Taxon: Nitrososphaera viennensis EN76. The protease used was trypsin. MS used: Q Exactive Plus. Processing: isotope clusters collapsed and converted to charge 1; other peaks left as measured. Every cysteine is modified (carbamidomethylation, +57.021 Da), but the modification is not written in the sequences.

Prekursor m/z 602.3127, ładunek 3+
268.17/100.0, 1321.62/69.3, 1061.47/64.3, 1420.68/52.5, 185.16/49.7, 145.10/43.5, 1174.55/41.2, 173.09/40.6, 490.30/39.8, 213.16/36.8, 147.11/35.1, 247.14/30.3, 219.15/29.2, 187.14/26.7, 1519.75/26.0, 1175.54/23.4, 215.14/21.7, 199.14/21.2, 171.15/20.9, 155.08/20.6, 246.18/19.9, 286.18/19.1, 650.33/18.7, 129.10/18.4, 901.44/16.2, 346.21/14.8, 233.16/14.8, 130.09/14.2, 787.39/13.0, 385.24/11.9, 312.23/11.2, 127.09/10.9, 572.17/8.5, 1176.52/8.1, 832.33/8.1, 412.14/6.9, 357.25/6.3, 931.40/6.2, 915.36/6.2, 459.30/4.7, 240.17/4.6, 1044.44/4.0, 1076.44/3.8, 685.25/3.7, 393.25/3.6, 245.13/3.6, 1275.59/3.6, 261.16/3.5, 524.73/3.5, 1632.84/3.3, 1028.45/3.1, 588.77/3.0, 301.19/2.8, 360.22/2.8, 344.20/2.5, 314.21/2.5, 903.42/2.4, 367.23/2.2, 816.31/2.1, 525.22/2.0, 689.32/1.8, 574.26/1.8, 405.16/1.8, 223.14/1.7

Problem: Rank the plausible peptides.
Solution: ATLVVFICNHCPFVK
Probability: 99%

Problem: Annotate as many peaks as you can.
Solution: 147.11 = y1 | 246.18 = y2 | 393.25 = y3 | 490.30 = y4 | 650.33 = y5 | 787.39 = y6 | 901.44 = y7 | 1061.47 = y8 | 1174.55 = y9 | 1321.62 = y10 | 1420.68 = y11 | 1519.75 = y12 | 1632.84 = y13 | 173.09 = b2 | 286.18 = b3 | 385.24 = b4 | 129.10 = y1-H2O | 130.09 = y1-NH3 | 1044.44 = y8-NH3 | 155.08 = b2-H2O | 268.17 = b3-H2O | 367.23 = b4-H2O | 145.10 = a2 | 357.25 = a4 | 171.15 = int(VV-CO) | 185.16 = int(LV-CO) | 187.14 = int(TL-CO) | 199.14 = int(VV) | 213.16 = int(LV) | 215.14 = int(TL) | 219.15 = int(VF-CO) | 233.16 = int(FI-CO) | 245.13 = int(PF) | 247.14 = int(VF) | 261.16 = int(FI) | 312.23 = int(LVV) | 314.21 = int(TLV) | 344.20 = int(PFV) | 346.21 = int(VVF) | 405.16 = int(CPF) | 412.14 = int(CNH) | 459.30 = int(LVVF) | 525.22 = int(ICNH) | 572.17 = int(CNHC)

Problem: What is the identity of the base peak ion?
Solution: The peak at m/z 268.17 is the ion b3-H2O, which here means the first 3 residues (ATL), charge 1+ after loss of water.

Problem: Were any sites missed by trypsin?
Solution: Missed cleavages: none.